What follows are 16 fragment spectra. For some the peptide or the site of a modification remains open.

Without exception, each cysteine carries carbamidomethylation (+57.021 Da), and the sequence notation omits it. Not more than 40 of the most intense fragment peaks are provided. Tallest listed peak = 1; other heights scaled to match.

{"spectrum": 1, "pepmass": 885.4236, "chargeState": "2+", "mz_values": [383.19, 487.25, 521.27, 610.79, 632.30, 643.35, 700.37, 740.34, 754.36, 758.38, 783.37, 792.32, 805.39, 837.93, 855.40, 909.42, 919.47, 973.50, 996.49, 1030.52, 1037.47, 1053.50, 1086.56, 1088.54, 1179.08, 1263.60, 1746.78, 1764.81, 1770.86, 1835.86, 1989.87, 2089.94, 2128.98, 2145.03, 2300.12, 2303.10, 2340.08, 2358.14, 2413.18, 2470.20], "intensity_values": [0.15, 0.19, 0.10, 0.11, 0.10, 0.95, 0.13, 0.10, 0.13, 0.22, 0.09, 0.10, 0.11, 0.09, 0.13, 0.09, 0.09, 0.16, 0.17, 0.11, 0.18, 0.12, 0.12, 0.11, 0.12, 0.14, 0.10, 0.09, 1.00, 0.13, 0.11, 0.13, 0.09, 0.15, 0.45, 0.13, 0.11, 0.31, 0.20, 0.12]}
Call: ERDISTWSLDDTFGK
Certainty: possible
Neutral mass: 1768.833 Da
Marked peaks:
  1088.54 b9

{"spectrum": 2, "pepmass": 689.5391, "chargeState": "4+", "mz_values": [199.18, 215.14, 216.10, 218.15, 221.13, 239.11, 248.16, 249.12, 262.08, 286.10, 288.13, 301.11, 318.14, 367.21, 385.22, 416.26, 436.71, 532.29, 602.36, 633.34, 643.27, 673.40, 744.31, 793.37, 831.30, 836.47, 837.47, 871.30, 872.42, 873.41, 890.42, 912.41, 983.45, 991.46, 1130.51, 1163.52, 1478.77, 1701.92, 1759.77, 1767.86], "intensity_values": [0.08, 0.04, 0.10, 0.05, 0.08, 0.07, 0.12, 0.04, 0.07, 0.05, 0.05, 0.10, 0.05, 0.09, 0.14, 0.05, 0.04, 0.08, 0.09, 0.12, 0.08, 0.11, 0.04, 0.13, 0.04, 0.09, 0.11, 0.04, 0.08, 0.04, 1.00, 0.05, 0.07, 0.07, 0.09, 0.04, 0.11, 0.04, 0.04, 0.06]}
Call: unassigned
Neutral mass: 2754.127 Da

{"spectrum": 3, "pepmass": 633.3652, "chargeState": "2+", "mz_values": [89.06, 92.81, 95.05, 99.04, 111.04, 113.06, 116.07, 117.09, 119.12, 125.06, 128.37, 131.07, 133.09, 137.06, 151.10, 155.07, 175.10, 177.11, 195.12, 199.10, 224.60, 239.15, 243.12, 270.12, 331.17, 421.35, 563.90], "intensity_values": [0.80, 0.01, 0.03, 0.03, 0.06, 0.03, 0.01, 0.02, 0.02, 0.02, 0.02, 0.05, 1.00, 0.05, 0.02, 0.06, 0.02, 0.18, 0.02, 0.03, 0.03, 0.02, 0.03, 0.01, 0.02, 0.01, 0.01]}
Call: none found
Neutral mass: 1264.716 Da

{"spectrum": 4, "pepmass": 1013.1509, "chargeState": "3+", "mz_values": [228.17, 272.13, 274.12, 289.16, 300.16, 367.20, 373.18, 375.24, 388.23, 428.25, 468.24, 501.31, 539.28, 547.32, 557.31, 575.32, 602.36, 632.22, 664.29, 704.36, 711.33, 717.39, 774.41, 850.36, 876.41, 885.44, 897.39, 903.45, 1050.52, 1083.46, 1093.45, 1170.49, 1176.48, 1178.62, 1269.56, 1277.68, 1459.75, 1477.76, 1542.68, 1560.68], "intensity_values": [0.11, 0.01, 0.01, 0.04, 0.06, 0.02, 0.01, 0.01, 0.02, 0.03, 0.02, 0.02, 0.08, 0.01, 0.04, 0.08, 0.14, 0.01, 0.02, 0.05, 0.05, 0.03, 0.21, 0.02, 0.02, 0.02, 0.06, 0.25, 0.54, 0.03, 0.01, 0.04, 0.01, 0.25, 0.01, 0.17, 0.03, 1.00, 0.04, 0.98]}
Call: no peptide assigned
Neutral mass: 3036.431 Da

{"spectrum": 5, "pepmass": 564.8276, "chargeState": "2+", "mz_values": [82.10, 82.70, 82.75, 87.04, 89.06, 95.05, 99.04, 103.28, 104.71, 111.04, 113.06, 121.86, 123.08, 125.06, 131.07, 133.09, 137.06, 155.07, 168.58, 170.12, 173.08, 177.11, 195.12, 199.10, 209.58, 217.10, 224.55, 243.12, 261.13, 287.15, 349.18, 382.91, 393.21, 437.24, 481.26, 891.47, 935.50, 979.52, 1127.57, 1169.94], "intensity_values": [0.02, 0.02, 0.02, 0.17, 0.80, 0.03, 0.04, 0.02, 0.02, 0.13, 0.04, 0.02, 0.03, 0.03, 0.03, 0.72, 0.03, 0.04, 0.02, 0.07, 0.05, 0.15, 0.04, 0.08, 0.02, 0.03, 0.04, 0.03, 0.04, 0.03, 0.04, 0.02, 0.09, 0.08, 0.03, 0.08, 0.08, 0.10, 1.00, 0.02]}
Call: none found
Neutral mass: 1127.641 Da

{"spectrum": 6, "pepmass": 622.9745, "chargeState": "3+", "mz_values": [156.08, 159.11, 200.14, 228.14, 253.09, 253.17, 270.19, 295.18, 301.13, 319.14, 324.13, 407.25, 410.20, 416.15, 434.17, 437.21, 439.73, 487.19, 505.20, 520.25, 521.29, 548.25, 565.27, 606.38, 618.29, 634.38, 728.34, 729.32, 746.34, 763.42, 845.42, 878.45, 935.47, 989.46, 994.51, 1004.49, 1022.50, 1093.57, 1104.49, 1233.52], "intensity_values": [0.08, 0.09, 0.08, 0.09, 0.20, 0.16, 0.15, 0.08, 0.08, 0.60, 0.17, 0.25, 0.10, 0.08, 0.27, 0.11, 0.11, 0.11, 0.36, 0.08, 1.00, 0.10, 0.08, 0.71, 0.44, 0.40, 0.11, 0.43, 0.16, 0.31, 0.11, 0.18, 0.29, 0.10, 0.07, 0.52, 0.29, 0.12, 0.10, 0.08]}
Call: unidentified
Neutral mass: 1865.902 Da

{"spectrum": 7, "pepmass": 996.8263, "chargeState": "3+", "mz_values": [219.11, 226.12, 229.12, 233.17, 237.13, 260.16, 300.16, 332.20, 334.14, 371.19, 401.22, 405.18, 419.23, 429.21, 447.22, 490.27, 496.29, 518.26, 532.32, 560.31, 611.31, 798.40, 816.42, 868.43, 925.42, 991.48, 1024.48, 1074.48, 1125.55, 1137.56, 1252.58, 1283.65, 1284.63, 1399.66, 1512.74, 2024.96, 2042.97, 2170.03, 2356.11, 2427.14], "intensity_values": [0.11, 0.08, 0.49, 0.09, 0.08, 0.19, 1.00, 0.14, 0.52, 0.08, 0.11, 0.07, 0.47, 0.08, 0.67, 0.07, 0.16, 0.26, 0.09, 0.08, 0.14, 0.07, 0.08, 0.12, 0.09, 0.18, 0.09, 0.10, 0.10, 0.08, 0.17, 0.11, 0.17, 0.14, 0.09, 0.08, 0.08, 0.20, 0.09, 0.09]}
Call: NLDGLNTDINDWIWLQFNLAREGDR
Certainty: possible
Neutral mass: 2987.457 Da
Marked peaks:
  816.42 y7

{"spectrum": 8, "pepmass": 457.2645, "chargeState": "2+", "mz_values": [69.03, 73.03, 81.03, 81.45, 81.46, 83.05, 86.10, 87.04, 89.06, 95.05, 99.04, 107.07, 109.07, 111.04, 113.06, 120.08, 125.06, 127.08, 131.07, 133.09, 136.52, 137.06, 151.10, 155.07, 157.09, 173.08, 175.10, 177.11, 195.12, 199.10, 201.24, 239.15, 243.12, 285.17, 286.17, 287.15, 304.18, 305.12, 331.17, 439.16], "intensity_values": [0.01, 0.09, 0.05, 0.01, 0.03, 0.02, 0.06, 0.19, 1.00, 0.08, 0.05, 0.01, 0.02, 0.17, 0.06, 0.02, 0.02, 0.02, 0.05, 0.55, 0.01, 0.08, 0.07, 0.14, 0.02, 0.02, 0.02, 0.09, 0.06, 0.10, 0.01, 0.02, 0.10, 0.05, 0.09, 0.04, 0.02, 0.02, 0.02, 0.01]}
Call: no reliable match
Neutral mass: 912.514 Da

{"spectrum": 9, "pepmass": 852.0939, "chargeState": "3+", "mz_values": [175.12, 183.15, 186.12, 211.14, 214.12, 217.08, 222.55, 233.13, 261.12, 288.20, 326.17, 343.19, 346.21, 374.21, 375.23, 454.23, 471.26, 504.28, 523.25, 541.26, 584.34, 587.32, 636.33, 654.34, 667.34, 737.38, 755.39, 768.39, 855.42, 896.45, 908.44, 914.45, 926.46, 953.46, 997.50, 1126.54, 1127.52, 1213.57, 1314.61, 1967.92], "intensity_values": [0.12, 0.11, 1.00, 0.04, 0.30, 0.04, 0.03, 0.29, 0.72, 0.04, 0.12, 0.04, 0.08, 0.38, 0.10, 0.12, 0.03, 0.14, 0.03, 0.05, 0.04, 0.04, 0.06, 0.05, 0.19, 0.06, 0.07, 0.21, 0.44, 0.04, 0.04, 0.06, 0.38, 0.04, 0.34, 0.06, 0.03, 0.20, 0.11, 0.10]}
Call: no peptide assigned
Neutral mass: 2553.260 Da

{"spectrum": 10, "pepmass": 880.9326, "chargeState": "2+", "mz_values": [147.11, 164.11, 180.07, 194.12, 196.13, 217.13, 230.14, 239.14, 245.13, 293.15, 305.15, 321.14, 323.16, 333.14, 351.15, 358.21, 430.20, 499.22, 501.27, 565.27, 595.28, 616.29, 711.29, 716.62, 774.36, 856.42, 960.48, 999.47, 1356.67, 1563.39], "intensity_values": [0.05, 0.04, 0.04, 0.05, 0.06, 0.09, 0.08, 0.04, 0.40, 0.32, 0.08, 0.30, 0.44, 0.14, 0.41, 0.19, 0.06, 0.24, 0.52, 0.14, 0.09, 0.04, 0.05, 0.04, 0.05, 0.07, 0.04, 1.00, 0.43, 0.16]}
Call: unidentified
Neutral mass: 1759.851 Da

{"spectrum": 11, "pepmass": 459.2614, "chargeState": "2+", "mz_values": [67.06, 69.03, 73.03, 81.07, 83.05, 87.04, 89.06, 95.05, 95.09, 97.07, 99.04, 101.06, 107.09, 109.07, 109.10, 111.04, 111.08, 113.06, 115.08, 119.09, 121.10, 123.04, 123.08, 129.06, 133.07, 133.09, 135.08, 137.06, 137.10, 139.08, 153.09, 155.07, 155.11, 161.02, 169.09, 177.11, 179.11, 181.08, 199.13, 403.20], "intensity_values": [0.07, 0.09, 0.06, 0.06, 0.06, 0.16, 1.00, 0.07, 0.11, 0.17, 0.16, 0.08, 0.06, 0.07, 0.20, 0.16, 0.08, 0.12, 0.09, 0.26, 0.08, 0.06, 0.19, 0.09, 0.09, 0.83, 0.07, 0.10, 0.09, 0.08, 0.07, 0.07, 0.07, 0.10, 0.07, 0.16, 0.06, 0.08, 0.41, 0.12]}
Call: unassigned
Neutral mass: 916.508 Da

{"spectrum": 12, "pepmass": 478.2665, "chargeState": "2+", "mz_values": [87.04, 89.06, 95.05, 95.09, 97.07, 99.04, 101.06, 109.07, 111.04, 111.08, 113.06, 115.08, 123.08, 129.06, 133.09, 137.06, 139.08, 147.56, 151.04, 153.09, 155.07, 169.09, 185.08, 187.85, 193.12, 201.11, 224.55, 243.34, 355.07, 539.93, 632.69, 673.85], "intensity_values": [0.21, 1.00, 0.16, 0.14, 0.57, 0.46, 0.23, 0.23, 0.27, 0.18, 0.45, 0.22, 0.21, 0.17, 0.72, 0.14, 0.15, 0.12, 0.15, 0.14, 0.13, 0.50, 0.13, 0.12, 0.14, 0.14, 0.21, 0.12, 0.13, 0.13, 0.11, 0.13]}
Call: none found
Neutral mass: 954.518 Da

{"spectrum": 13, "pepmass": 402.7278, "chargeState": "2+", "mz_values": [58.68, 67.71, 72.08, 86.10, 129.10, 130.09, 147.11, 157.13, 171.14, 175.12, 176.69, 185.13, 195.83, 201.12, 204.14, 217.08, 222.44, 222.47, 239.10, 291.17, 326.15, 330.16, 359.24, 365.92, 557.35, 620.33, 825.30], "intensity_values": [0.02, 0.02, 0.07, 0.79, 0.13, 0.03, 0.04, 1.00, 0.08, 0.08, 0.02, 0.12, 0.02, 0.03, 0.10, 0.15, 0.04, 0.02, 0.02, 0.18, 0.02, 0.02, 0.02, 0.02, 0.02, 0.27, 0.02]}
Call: AISELSGK
Certainty: likely
Neutral mass: 803.441 Da
Marked peaks:
  86.10 immonium L/I
  129.10 y1-H2O
  130.09 y1-NH3
  147.11 y1
  157.13 a2
  185.13 b2
  201.12 int IS
  204.14 y2
  217.08 int SE
  291.17 y3
  620.33 y6

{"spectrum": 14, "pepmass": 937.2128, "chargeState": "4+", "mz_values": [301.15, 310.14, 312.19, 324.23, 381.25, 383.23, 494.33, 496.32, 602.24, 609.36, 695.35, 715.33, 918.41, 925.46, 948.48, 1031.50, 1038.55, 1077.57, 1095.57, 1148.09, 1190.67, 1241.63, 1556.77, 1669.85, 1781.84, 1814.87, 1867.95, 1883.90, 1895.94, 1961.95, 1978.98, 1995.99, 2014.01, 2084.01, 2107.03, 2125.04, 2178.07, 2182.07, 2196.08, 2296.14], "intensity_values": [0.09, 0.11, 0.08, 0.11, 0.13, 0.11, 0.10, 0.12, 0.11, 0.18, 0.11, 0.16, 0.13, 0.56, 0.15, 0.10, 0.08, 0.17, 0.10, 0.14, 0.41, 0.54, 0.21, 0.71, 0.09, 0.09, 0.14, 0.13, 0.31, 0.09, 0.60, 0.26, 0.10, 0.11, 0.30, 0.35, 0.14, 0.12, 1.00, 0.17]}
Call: not identified
Neutral mass: 3744.822 Da

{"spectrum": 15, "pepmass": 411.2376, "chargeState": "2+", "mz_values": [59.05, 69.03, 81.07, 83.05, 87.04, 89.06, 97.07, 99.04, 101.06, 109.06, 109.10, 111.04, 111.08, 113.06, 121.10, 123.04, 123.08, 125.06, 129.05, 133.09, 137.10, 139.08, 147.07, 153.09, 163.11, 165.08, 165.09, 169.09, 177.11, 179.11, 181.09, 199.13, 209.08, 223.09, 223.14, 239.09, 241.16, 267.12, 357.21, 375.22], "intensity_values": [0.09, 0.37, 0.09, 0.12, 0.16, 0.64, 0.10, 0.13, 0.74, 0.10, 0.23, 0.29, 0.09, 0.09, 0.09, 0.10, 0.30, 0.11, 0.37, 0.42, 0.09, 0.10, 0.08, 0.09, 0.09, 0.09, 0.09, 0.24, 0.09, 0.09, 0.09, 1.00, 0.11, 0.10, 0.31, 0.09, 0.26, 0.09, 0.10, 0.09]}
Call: unknown
Neutral mass: 820.461 Da

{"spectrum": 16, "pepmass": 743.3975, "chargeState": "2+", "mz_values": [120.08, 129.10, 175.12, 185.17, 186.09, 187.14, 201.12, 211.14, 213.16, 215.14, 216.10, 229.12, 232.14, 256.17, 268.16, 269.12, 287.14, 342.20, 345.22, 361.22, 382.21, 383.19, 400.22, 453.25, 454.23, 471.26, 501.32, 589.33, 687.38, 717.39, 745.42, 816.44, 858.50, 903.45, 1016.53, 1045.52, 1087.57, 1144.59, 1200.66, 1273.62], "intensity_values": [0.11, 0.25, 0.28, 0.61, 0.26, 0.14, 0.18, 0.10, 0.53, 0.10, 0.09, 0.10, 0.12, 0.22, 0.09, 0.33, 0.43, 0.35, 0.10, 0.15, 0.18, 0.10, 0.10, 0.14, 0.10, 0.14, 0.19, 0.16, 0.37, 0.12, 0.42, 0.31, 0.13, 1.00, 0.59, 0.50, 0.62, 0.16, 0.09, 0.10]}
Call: no confident match
Neutral mass: 1484.780 Da

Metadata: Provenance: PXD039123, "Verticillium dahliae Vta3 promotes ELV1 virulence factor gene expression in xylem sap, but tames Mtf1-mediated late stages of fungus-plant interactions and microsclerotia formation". Source organism: Verticillium dahliae JR2. The peptides come from proteins digested with trypsin. The peptides were measured on Q Exactive HF. The software merged each recognised isotope cluster into one peak at charge 1.